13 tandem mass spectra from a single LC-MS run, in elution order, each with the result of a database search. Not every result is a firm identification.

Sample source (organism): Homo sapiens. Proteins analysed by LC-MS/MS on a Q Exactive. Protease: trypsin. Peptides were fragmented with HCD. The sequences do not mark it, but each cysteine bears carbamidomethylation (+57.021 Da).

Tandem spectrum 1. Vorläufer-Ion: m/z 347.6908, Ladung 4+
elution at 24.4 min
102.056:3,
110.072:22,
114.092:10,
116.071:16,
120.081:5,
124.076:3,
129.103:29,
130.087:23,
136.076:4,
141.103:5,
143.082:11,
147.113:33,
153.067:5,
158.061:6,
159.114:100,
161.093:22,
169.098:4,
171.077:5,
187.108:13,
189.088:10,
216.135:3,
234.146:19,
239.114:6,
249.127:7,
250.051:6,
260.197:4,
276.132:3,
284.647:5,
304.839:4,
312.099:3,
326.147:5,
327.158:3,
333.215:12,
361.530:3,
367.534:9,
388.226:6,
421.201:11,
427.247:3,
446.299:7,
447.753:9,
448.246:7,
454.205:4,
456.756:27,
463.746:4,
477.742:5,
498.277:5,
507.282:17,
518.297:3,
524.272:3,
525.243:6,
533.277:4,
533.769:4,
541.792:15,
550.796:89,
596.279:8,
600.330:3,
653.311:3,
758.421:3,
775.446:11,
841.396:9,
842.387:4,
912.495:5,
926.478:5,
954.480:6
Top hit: TSVSTHTRSGNLK - near certain
Elemental formula: C56H98N20O21; Precursor mass error: +9.0 ppm; Cleavages seen: 9 of 12
What each peak is: {"147.113": "y_1", "260.197": "y_2", "216.135": "y_4(2+)", "518.297": "y_5", "775.446": "y_7", "388.226": "y_7(2+)", "912.495": "y_8", "456.756": "y_8(2+)", "304.839": "y_8(3+)", "507.282": "y_9(2+)", "550.796": "y_10(2+)", "367.534": "y_10(3+)", "600.330": "y_11(2+)", "189.088": "b_2", "129.103": "y_1-H2O", "130.087": "y_1-NH3", "758.421": "y_7-NH3", "447.753": "y_8-H2O(2+)", "448.246": "y_8-NH3(2+)", "498.277": "y_9-H2O(2+)", "541.792": "y_10-H2O(2+)", "171.077": "b_2-H2O", "161.093": "a_2", "159.114": "internal-SV-CO", "169.098": "internal-SV-H2O", "187.108": "internal-SV", "239.114": "internal-TH", "326.147": "internal-STH", "110.072": "imm H"}

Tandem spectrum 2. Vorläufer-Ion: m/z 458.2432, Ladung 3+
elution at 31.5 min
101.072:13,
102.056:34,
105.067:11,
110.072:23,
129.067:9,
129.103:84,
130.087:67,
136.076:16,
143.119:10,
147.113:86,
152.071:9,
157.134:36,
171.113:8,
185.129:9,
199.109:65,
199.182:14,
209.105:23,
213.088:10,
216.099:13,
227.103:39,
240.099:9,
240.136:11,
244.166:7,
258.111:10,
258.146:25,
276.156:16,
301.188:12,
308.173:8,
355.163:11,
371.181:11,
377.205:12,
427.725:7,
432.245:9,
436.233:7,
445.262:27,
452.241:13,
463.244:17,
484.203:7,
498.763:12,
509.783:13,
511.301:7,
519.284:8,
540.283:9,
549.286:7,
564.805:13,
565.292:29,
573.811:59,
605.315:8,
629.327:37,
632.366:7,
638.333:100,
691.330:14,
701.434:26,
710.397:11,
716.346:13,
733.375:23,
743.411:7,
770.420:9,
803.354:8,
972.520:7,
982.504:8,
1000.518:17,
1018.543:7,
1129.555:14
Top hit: PEQETRLAATEK - near certain
Elemental formula: C57H97N17O22; Precursor mass error: +6.1 ppm; Cleavages seen: 10 of 11
What each peak is: {"147.113": "y_1", "276.156": "y_2", "377.205": "y_3", "519.284": "y_5", "632.366": "y_6", "445.262": "y_8(2+)", "509.783": "y_9(2+)", "573.811": "y_10(2+)", "638.333": "y_11(2+)", "227.103": "b_2", "355.163": "b_3", "484.203": "b_4", "371.181": "b_6(2+)", "427.725": "b_7(2+)", "463.244": "b_8(2+)", "498.763": "b_9(2+)", "549.286": "b_10(2+)", "129.103": "y_1-H2O", "130.087": "y_1-NH3", "258.146": "y_2-H2O", "308.173": "y_6-NH3(2+)", "564.805": "y_10-H2O(2+)", "565.292": "y_10-NH3(2+)", "629.327": "y_11-H2O(2+)", "540.283": "b_10-H2O(2+)", "199.109": "a_2", "452.241": "prec-H2O(3+)", "157.134": "internal-LA-CO", "185.129": "internal-LA", "240.099": "internal-EQ-H2O", "258.111": "internal-EQ", "101.072": "imm Q", "102.056": "imm E"}

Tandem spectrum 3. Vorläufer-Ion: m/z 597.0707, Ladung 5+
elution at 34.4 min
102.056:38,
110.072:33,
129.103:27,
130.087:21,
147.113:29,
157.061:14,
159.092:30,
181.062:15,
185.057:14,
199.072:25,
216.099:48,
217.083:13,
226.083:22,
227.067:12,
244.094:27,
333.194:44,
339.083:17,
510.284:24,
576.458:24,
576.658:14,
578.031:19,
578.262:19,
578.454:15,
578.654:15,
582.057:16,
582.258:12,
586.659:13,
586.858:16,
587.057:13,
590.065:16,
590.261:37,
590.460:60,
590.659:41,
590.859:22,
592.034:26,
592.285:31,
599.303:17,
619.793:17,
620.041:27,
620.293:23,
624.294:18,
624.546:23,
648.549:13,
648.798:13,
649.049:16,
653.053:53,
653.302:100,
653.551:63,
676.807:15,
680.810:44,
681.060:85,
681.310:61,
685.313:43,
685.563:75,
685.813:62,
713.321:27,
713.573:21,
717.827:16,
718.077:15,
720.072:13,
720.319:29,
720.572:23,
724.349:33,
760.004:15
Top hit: NEEDEGHSNSSPRHSEAATAQREEWK - toss-up
What each peak is: {"147.113": "y_1", "333.194": "y_2", "599.303": "y_15(3+)", "724.349": "y_19(3+)", "244.094": "b_2", "129.103": "y_1-H2O", "130.087": "y_1-NH3", "226.083": "b_2-H2O", "227.067": "b_2-NH3", "216.099": "a_2", "102.056": "imm E", "110.072": "imm H", "159.092": "imm W"}

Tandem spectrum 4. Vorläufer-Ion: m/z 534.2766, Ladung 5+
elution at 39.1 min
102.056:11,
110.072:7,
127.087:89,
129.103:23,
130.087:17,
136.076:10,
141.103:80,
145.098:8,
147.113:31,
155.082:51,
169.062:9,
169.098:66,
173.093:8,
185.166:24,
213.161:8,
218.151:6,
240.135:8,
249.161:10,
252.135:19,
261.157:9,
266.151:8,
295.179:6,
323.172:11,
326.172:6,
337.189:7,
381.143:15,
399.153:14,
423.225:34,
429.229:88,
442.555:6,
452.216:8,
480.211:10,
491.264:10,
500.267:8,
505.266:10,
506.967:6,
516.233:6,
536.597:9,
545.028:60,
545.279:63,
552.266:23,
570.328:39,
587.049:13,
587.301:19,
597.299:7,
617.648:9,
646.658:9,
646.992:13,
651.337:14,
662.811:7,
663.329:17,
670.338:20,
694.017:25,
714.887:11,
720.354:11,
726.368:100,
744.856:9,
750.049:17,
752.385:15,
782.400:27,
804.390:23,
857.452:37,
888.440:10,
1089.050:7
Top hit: GPPAPAPAASGAARNSHSAASRDPPASAK - very likely
Elemental formula: C111H179N39O38; Precursor mass error: +7.2 ppm; Cleavages seen: 13 of 28
What each peak is: {"147.113": "y_1", "218.151": "y_2", "570.328": "y_6", "500.267": "y_10(2+)", "617.648": "y_19(3+)", "646.658": "y_20(3+)", "670.338": "y_21(3+)", "694.017": "y_22(3+)", "1089.050": "y_23(2+)", "726.368": "y_23(3+)", "750.049": "y_24(3+)", "782.400": "y_25(3+)", "155.082": "b_2", "252.135": "b_3", "323.172": "b_4", "491.264": "b_6", "129.103": "y_1-H2O", "130.087": "y_1-NH3", "127.087": "a_2", "295.179": "a_4", "240.135": "internal-APA", "266.151": "internal-PPA", "337.189": "internal-PAPA", "110.072": "imm H", "646.992": "y_20(3+) M+1"}

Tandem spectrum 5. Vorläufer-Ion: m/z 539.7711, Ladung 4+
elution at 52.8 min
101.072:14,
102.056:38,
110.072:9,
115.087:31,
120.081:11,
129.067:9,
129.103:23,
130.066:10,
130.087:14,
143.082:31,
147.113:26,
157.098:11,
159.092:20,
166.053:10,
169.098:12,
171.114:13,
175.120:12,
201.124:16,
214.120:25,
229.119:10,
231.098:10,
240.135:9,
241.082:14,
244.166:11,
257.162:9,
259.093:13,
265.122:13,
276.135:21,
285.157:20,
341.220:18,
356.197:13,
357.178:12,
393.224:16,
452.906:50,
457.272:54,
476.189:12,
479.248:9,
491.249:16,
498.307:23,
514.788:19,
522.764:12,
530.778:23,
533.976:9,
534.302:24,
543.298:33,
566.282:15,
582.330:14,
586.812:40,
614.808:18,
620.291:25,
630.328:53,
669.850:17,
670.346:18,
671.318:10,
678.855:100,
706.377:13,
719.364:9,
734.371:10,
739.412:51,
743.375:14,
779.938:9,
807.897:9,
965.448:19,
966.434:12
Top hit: AAAAAWEEPSSGN(deam)GTARAGPRK - near certain
Elemental formula: C90H142N30O32; Precursor mass error: +6.8 ppm; Cleavages seen: 13 of 21
What each peak is: {"147.113": "y_1", "457.272": "y_9(2+)", "514.788": "y_10(2+)", "543.298": "y_11(2+)", "586.812": "y_12(2+)", "630.328": "y_13(2+)", "678.855": "y_14(2+)", "452.906": "y_14(3+)", "743.375": "y_15(2+)", "807.897": "y_16(2+)", "143.082": "b_2", "214.120": "b_3", "285.157": "b_4", "356.197": "b_5", "671.318": "b_7", "129.103": "y_1-H2O", "130.087": "y_1-NH3", "669.850": "y_14-H2O(2+)", "670.346": "y_14-NH3(2+)", "734.371": "y_15-H2O(2+)", "966.434": "b_10-H2O", "115.087": "a_2", "257.162": "a_4", "101.072": "internal-AG-CO", "129.067": "internal-AG", "231.098": "internal-EE-CO", "241.082": "internal-EE-H2O", "259.093": "internal-EE", "102.056": "imm E", "159.092": "imm W"}

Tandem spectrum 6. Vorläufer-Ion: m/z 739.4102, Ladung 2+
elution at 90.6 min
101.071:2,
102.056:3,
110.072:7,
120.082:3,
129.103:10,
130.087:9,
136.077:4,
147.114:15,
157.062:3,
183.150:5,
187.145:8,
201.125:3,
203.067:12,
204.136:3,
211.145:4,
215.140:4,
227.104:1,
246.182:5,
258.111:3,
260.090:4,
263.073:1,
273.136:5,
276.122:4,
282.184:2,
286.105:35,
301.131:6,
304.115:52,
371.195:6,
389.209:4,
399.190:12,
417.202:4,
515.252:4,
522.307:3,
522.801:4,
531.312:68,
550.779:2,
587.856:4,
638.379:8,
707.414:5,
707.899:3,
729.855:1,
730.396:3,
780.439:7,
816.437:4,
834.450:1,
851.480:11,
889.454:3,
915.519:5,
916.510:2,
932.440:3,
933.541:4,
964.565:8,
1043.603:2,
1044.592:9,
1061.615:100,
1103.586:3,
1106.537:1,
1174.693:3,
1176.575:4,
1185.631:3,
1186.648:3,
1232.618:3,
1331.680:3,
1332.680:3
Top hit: SDTLPLATRYNVK - near certain
Elemental formula: C65H108N18O21; Precursor mass error: +8.3 ppm; Cleavages seen: 8 of 12
What each peak is: {"147.114": "y_1", "246.182": "y_2", "780.439": "y_6", "851.480": "y_7", "964.565": "y_8", "1061.615": "y_9", "531.312": "y_9(2+)", "1174.693": "y_10", "587.856": "y_10(2+)", "638.379": "y_11(2+)", "203.067": "b_2", "304.115": "b_3", "417.202": "b_4", "1232.618": "b_11", "129.103": "y_1-H2O", "130.087": "y_1-NH3", "834.450": "y_7-NH3", "1043.603": "y_9-H2O", "1044.592": "y_9-NH3", "522.307": "y_9-H2O(2+)", "522.801": "y_9-NH3(2+)", "286.105": "b_3-H2O", "399.190": "b_4-H2O", "276.122": "a_3", "730.396": "prec-H2O(2+)", "183.150": "internal-LP-CO", "187.145": "internal-TL-CO", "211.145": "internal-LP", "215.140": "internal-TL", "282.184": "internal-PLA", "136.077": "imm Y"}

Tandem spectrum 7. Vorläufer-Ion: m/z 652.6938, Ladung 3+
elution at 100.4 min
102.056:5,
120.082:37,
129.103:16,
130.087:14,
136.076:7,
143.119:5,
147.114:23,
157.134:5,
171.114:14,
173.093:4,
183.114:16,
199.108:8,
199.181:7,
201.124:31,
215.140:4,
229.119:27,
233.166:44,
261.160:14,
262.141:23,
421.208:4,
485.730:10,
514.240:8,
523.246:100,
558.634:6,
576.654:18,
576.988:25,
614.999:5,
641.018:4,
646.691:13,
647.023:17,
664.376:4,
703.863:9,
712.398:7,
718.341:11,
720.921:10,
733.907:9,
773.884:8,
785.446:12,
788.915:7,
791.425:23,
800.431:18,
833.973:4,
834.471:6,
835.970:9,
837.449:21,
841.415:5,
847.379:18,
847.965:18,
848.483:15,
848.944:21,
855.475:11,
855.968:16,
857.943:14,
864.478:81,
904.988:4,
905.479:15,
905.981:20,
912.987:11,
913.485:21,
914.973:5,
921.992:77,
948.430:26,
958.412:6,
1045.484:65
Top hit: LDGTEINGRNIRLIEDK - near certain
Elemental formula: C82H142N26O29; Precursor mass error: +8.2 ppm; Cleavages seen: 8 of 16
What each peak is: {"147.114": "y_1", "262.141": "y_2", "664.376": "y_11(2+)", "720.921": "y_12(2+)", "785.446": "y_13(2+)", "835.970": "y_14(2+)", "864.478": "y_15(2+)", "576.654": "y_15(3+)", "921.992": "y_16(2+)", "614.999": "y_16(3+)", "229.119": "b_2", "847.965": "b_15(2+)", "905.479": "b_16(2+)", "129.103": "y_1-H2O", "130.087": "y_1-NH3", "855.475": "y_15-H2O(2+)", "855.968": "y_15-NH3(2+)", "912.987": "y_16-H2O(2+)", "913.485": "y_16-NH3(2+)", "201.124": "a_2", "646.691": "prec-H2O(3+)", "102.056": "imm E", "576.988": "y_15(3+) M+1", "647.023": "prec-H2O(3+) M+1", "905.981": "b_16(2+) M+1"}

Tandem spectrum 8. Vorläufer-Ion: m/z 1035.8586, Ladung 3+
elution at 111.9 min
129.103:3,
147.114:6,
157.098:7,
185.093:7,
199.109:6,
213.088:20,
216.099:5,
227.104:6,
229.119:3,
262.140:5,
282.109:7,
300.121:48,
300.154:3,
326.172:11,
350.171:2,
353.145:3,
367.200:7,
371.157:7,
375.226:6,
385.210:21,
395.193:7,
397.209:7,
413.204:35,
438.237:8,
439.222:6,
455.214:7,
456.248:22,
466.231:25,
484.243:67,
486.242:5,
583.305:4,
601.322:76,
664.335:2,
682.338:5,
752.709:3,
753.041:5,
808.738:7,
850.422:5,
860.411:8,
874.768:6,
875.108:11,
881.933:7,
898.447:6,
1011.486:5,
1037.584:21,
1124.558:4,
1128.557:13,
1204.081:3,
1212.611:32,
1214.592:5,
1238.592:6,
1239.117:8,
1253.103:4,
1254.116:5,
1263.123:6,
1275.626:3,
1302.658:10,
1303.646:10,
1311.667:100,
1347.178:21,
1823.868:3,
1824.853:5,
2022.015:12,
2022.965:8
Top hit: SPDLAPTPAPQSTPRNTVSQSISGDPEIDK - very likely
Elemental formula: C131H213N37O50; Precursor mass error: +8.9 ppm; Cleavages seen: 13 of 29
What each peak is: {"147.114": "y_1", "262.140": "y_2", "375.226": "y_3", "601.322": "y_5", "860.411": "y_8", "1275.626": "y_12", "1128.557": "y_21(2+)", "1212.611": "y_23(2+)", "1263.123": "y_24(2+)", "1311.667": "y_25(2+)", "1347.178": "y_26(2+)", "185.093": "b_2", "300.121": "b_3", "413.204": "b_4", "484.243": "b_5", "682.338": "b_7", "850.422": "b_9", "1253.103": "b_25(2+)", "129.103": "y_1-H2O", "583.305": "y_5-H2O", "1204.081": "y_23-NH3(2+)", "1254.116": "y_24-H2O(2+)", "1302.658": "y_25-H2O(2+)", "282.109": "b_3-H2O", "395.193": "b_4-H2O", "466.231": "b_5-H2O", "664.335": "b_7-H2O", "157.098": "a_2", "385.210": "a_4", "456.248": "a_5", "199.109": "internal-PT", "213.088": "internal-PD", "216.099": "internal-QS", "227.104": "internal-PE", "229.119": "internal-DL", "300.154": "internal-DLA", "326.172": "internal-PDL", "367.200": "internal-APTP", "397.209": "internal-PDLA", "455.214": "internal-DPEI"}

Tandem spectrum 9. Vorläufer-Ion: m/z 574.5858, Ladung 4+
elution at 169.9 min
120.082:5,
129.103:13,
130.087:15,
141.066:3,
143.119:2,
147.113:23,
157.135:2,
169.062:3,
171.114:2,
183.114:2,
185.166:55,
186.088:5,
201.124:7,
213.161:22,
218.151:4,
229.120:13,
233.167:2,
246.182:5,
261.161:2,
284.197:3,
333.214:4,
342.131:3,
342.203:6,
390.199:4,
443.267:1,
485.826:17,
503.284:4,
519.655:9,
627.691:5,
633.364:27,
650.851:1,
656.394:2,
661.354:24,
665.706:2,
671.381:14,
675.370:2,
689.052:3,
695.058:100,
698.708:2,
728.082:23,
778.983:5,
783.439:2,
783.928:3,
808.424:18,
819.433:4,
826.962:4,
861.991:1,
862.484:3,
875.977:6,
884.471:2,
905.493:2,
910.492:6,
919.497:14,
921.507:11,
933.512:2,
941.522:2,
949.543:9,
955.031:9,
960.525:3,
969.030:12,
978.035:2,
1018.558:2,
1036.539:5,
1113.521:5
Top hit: IVANPEDTRSLEARIIALSVK - very likely
Elemental formula: C100H175N29O32; Precursor mass error: +8.0 ppm; Cleavages seen: 9 of 20
What each peak is: {"147.113": "y_1", "246.182": "y_2", "333.214": "y_3", "485.826": "y_9(2+)", "778.983": "y_14(2+)", "519.655": "y_14(3+)", "949.543": "y_17(2+)", "633.364": "y_17(3+)", "671.381": "y_18(3+)", "695.058": "y_19(3+)", "728.082": "y_20(3+)", "213.161": "b_2", "284.197": "b_3", "129.103": "y_1-H2O", "130.087": "y_1-NH3", "185.166": "a_2", "143.119": "internal-VA-CO", "171.114": "internal-VA", "183.114": "internal-SL-H2O", "186.088": "internal-AN", "201.124": "internal-SL", "342.131": "internal-PED"}

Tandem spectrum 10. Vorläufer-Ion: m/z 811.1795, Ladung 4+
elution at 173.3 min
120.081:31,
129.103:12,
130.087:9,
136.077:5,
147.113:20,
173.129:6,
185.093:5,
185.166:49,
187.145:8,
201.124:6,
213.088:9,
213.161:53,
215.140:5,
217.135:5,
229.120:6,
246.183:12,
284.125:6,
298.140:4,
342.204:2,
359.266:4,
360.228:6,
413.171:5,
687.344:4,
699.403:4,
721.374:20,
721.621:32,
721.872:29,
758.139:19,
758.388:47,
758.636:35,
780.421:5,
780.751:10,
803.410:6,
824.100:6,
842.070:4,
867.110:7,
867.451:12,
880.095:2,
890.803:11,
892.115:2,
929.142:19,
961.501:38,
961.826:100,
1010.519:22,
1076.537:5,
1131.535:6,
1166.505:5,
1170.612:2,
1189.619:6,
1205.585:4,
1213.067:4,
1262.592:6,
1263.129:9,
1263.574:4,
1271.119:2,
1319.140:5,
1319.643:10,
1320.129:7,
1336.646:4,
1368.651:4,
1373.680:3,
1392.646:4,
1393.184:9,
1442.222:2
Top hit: VIFPDAEMEDVNNPGLRVRAQPGDYVLVK - very likely
Elemental formula: C144H229N39O44S; Precursor mass error: +8.9 ppm; Cleavages seen: 10 of 28
What each peak is: {"147.113": "y_1", "246.183": "y_2", "359.266": "y_3", "780.421": "y_21(3+)", "824.100": "y_22(3+)", "867.110": "y_23(3+)", "890.803": "y_24(3+)", "1393.184": "y_25(2+)", "929.142": "y_25(3+)", "961.501": "y_26(3+)", "721.374": "y_26(4+)", "1010.519": "y_27(3+)", "758.139": "y_27(4+)", "213.161": "b_2", "360.228": "b_3", "1442.222": "b_26(2+)", "961.826": "b_26(3+)", "129.103": "y_1-H2O", "130.087": "y_1-NH3", "185.166": "a_2", "185.093": "internal-PD-CO", "213.088": "internal-PD", "284.125": "internal-PDA", "413.171": "internal-PDAE", "120.081": "imm F", "136.077": "imm Y", "721.621": "y_26(4+) M+1", "721.872": "y_26(4+) M+2", "758.388": "y_27(4+) M+1", "758.636": "y_27(4+) M+2", "780.751": "y_21(3+) M+1", "867.451": "y_23(3+) M+1"}

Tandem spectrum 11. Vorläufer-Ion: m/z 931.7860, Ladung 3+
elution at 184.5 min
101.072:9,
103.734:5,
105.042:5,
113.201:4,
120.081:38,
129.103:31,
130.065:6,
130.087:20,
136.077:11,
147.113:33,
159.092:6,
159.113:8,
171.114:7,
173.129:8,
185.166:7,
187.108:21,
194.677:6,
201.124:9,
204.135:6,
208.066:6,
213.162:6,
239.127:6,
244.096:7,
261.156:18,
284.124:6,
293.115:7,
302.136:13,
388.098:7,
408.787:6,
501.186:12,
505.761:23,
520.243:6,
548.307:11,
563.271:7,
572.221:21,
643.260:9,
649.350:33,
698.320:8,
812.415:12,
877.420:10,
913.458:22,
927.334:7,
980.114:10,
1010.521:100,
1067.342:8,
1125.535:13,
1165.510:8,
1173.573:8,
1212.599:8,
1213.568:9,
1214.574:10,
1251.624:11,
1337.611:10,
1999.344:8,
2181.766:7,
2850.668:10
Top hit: VSDFGLSRFLEENSSDPTYTSSLGGK - very likely
Elemental formula: C121H185N31O45; Precursor mass error: +7.9 ppm; Cleavages seen: 12 of 25
What each peak is: {"147.113": "y_1", "204.135": "y_2", "261.156": "y_3", "548.307": "y_6", "649.350": "y_7", "812.415": "y_8", "913.458": "y_9", "1010.521": "y_10", "505.761": "y_10(2+)", "1125.535": "y_11", "563.271": "y_11(2+)", "187.108": "b_2", "302.136": "b_3", "1251.624": "b_11", "129.103": "y_1-H2O", "130.087": "y_1-NH3", "698.320": "y_14-H2O(2+)", "284.124": "b_3-H2O", "159.113": "a_2", "171.114": "internal-GL", "173.129": "internal-LS-CO", "201.124": "internal-LS", "120.081": "imm F", "136.077": "imm Y"}

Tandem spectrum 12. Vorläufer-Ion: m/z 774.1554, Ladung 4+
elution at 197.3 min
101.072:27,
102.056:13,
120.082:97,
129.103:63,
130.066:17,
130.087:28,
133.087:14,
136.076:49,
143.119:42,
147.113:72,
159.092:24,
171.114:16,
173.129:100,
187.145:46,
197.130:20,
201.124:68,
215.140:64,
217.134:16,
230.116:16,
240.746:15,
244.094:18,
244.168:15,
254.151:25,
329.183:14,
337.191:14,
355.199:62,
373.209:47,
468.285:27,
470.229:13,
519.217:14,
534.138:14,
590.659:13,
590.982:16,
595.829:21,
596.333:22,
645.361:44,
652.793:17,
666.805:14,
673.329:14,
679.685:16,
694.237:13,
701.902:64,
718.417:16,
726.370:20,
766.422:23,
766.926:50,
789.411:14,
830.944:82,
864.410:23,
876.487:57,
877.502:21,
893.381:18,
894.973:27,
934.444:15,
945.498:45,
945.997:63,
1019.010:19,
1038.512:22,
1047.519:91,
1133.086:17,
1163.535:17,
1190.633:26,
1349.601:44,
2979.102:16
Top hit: GTITIQDTGIGM(ox)TQEELVSNLGTIARSGSK - very likely
Elemental formula: C128H221N37O49S; Precursor mass error: +8.6 ppm; Cleavages seen: 13 of 29
What each peak is: {"147.113": "y_1", "718.417": "y_7", "876.487": "y_9", "1190.633": "y_12", "595.829": "y_12(2+)", "645.361": "y_13(2+)", "701.902": "y_14(2+)", "766.422": "y_15(2+)", "830.944": "y_16(2+)", "894.973": "y_17(2+)", "945.498": "y_18(2+)", "1019.010": "y_19(2+)", "679.685": "y_19(3+)", "1047.519": "y_20(2+)", "373.209": "b_4", "129.103": "y_1-H2O", "130.087": "y_1-NH3", "1038.512": "y_20-H2O(2+)", "254.151": "b_3-H2O", "355.199": "b_4-H2O", "468.285": "b_5-H2O", "596.333": "b_6-H2O", "244.168": "a_3", "143.119": "internal-GI-CO", "171.114": "internal-GI", "187.145": "internal-TI-CO", "197.130": "internal-TI-H2O", "215.140": "internal-TI", "244.094": "internal-QD", "329.183": "internal-TGIG", "101.072": "imm Q", "102.056": "imm E", "945.997": "y_18(2+) M+1"}

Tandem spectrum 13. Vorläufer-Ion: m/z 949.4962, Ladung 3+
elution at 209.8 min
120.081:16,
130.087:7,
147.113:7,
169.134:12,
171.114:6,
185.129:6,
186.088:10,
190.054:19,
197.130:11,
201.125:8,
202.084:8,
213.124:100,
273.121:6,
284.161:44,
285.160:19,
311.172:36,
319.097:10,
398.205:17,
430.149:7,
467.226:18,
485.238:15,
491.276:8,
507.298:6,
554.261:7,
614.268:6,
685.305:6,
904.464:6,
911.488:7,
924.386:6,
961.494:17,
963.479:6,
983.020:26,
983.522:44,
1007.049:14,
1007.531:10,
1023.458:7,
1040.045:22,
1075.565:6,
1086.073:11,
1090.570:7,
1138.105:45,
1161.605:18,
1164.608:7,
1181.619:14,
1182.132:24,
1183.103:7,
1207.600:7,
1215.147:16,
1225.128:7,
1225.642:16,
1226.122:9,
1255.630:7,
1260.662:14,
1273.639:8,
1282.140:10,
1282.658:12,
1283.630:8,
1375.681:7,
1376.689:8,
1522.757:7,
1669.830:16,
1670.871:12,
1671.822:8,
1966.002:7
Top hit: (ac)-AVANSSPVNPVVFFDVSIGGQEVGRMK - near certain
Elemental formula: C126H200N34O39S; Precursor mass error: +8.3 ppm; Cleavages seen: 16 of 26
What each peak is: {"147.113": "y_1", "491.276": "y_4", "904.464": "y_8", "961.494": "y_9", "1161.605": "y_11", "1260.662": "y_12", "1375.681": "y_13", "1522.757": "y_14", "1669.830": "y_15", "983.020": "y_18(2+)", "1040.045": "y_19(2+)", "1138.105": "y_21(2+)", "1181.619": "y_22(2+)", "1225.128": "y_23(2+)", "1282.140": "y_24(2+)", "213.124": "b_2", "284.161": "b_3", "398.205": "b_4", "485.238": "b_5", "130.087": "y_1-NH3", "1273.639": "y_24-NH3(2+)", "467.226": "b_5-H2O", "554.261": "b_6-H2O", "185.129": "a_2", "169.134": "internal-PV-CO", "171.114": "internal-VA", "186.088": "internal-AN", "197.130": "internal-PV", "201.125": "internal-SI", "202.084": "internal-NS", "273.121": "internal-ANS", "311.172": "internal-PVN", "507.298": "internal-PVNPV", "120.081": "imm F", "983.522": "y_18(2+) M+1", "1376.689": "y_13 M+1"}